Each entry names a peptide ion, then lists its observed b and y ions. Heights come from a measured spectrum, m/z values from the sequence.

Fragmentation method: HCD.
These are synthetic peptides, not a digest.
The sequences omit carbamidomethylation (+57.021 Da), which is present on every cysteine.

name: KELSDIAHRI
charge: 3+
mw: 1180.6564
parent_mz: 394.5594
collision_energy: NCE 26
mz_array: [132.102,213.135,248.653,258.145,287.148,288.203,305.195,362.709,371.229,406.225,425.262,458.261,462.767,496.299,525.788,527.288,573.288,609.383,686.372,724.410,757.409,811.442,924.526]
intensity_array: [1.5,19.1,23.9,2.0,0.9,12.5,21.9,3.9,4.0,17.7,77.6,2.0,22.7,100.0,0.7,25.9,59.4,12.0,15.9,9.4,1.6,22.4,0.7]
label: ["y1+","y3++","y4++","b2+","b5++","y2+","y5++","y6++","b3+","y7++","y3+","b4+","y8++","y4+","b9++","y9++","b5+","y5+","b6+","y6+","b7+","y7+","y8+"]

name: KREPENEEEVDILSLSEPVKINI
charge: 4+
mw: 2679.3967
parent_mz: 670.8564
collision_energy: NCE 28
mz_array: [132.102,246.145,342.226,359.229,487.324,506.738,527.930,556.941,571.260,620.794,623.646,678.307,683.445,734.849,791.391,812.488,834.907,851.441,891.449,899.520,934.965,999.487,1097.547]
intensity_array: [29.3,10.0,32.9,4.3,11.3,6.2,8.2,13.5,7.9,11.0,6.0,82.7,100.0,85.0,56.1,12.9,42.4,5.7,11.4,27.9,10.0,17.1,7.8]
label: ["y1+","y2+","y6++","y3+","y4+","b8++","b13+++","b14+++","b9++","b10++","b16+++","b11++","y6+","b12++","b13++","y7+","b14++","y22+++","b15++","y8+","b16++","b17++","b19++"]

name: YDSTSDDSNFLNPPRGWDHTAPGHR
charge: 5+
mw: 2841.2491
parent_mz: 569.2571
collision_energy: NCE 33
mz_array: [175.119,233.630,269.148,279.098,366.130,388.202,466.252,467.177,495.248,537.289,567.265,570.957,619.980,638.337,669.236,693.842,725.347,742.369,775.396,784.263,799.390,855.932]
intensity_array: [25.6,5.9,2.9,29.9,11.9,7.9,57.2,4.2,33.4,35.2,3.9,20.0,14.9,25.9,8.2,12.3,4.3,100.0,18.9,8.8,54.8,17.2]
label: ["y1+","y4++","y5++","b2+","b3+","y7++","y4+","b4+","y13+++","y5+","y10++","y15+++","y16+++","y6+","b6+","y12++","y19+++","y13++","y7+","b7+","y14++","y15++"]

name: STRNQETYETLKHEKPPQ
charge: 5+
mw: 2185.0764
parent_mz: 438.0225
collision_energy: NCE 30
mz_array: [147.076,189.087,230.119,244.129,294.148,341.182,345.188,358.670,359.873,368.193,432.240,457.242,459.231,469.277,488.782,490.924,539.306,587.290,598.320,603.828,685.359,716.332,735.378,735.883,817.380,863.473]
intensity_array: [31.9,11.6,6.1,39.1,8.1,100.0,11.4,4.4,3.1,21.1,20.0,12.1,24.0,13.2,15.7,12.0,60.6,15.6,13.5,67.5,38.8,8.0,24.5,11.9,8.2,3.1]
label: ["y1+","b2+","b4++","y2+","b5++","y3+","b3+","b6++","y9+++","y6++","y7++","y11+++","b4+","y4+","y8++","y12+++","y9++","b5+","y5+","y10++","y11++","b6+","y6+","y12++","b7+","y7+"]